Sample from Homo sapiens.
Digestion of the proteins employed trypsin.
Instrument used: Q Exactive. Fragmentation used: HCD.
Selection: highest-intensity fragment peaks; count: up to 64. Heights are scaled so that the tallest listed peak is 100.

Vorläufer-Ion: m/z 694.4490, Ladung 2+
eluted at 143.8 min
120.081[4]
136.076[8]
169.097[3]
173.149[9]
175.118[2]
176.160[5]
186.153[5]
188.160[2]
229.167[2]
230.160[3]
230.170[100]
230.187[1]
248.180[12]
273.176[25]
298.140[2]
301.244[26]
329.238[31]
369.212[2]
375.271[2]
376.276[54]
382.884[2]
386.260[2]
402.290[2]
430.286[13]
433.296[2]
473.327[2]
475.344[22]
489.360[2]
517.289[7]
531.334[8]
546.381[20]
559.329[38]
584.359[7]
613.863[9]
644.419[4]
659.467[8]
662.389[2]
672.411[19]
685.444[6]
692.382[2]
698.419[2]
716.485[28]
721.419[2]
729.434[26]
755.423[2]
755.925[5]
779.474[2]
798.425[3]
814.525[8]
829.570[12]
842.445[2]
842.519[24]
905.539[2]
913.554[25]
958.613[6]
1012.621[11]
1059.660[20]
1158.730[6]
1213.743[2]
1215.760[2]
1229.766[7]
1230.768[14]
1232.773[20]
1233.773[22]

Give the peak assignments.
376.28 y1+
475.34 y2+
546.38 y3+
659.47 y4+
716.49 y5+
829.57 y6+
958.61 y7+
1059.66 y8+
329.24 b1+
430.29 b2+
559.33 b3+
672.41 b4+
729.43 b5+
842.52 b6+
913.55 b7+
1012.62 b8+
301.24 a1+
402.29 a2+
531.33 a3+
644.42 a4+
814.53 a6+
685.44 prec-H2O++
230.17 tag ion

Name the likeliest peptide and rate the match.
1) (+229.16)-VTELGLAVK(+229.16) [99%]

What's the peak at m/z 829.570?
m/z 829.570 is labelled y6+, which refers to the last 6 residues (LGLAVK), charge 1+.